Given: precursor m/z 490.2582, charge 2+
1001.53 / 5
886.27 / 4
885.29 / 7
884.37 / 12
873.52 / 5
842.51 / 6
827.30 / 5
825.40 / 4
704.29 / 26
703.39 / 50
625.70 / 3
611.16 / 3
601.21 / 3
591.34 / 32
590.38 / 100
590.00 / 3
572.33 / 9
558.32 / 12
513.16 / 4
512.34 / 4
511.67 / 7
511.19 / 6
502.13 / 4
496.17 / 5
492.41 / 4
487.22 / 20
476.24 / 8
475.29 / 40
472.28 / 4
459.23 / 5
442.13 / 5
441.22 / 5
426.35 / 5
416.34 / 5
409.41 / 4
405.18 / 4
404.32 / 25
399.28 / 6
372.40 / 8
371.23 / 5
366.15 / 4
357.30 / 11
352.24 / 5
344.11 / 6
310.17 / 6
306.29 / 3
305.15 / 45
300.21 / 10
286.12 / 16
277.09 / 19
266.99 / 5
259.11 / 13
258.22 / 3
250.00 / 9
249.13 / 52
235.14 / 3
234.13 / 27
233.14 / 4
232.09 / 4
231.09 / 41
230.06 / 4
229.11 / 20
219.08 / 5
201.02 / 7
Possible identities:
#1 EFIDAVASK (prob. 99%)
Mods: none
Monoisotopic mass: 978.5022 Da
Matched intensity: 64%
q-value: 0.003
Measured neutral mass: 978.502 Da
Termini: one end was not made by the enzyme
Fragment assignments:
  229.11 y5-H2O^2
  234.13 y2
  249.13 a2
  259.11 b2-H2O
  277.09 b2
  305.15 y3
  352.24 y7^2
  404.32 y4
  405.18 y4 M+1
  475.29 y5
  476.24 y5 M+1
  487.22 b4-H2O
  558.32 b5-H2O
  572.33 y6-H2O
  590.38 y6
  591.34 y6 M+1
  703.39 y7
  704.29 y7 M+1

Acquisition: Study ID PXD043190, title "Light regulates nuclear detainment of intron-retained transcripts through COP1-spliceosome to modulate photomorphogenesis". organism=Arabidopsis thaliana. Recorded for this sample: genotype: DCS5 overexpression (YFP tag); treatment: immunoprecipitation bait DCS5 (YFP tag). Peptides were generated by digestion with trypsin. For these measurements the instrument was Orbitrap Fusion and fragmentation was done by HCD. Low-resolution MS/MS; allow 0.5 m/z on fragment masses.